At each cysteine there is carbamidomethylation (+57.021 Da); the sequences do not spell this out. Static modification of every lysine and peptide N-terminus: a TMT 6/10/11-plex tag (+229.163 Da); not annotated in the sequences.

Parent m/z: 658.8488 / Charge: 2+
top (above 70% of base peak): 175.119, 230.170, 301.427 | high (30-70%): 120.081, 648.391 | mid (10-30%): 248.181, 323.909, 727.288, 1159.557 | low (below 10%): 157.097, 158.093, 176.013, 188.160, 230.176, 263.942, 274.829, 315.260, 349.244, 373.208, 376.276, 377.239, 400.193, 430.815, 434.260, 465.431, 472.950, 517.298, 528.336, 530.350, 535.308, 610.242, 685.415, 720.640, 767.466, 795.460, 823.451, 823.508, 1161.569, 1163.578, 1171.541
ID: FGTLFTMDR
Posterior probability: 99%
Modified residues: only the fixed ones
Elemental formula: C57[13C]4H94N13[15N]O16S
Precursor error: +2.5 ppm
Intensity explained: 52%
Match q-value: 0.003
Protein match: Transforming growth factor-beta-induced protein ig-h3 (Tgfbi, P82198)
Position in protein: 488-496
Order not shown by the fragments: T6-D8
Annotated peaks: 230.170: cleaved tag; 175.119: y1; 120.081: Imm-F; 648.391: b4; 535.308: b3; 795.460: b5; 349.244: a1; 158.093: y1-NH3; 434.260: b2; 767.466: a5; 517.298: b3-H2O; 377.239: b1

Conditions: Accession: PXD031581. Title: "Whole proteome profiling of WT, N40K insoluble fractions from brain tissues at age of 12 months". Taxon: Mus musculus. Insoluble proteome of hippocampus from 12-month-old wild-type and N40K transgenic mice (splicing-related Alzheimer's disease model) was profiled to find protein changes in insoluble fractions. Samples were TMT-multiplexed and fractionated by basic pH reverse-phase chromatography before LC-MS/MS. The proteins underwent trypsin digestion. Spectra were acquired by HCD fragmentation; the instrument was Q Exactive HF.